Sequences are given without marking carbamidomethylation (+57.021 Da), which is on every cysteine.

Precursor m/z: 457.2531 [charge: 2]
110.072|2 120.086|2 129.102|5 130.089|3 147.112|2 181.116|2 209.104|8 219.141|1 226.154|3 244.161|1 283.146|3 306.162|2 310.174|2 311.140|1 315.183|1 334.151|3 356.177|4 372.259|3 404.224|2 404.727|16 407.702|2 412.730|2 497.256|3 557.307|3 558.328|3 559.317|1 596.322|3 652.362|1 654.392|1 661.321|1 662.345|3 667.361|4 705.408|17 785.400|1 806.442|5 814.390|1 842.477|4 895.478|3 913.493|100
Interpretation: AHFWKPK (99%)
PTMs: none
Elemental formula: C46H64N12O8
Theoretical neutral mass: 912.4970 Da
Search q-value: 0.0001
Measured neutral mass: 912.492 Da
Assignments: p at 913.493, y5 at 705.408, b2 at 209.104, y1-18 at 129.102, b3 at 356.177, y6 at 842.477, y4 at 558.328, y3 at 372.259, y1-17 at 130.089, y2-18 at 226.154, immonium H at 110.072, y1 at 147.112, y2 at 244.161

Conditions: Protease for the digest: trypsin.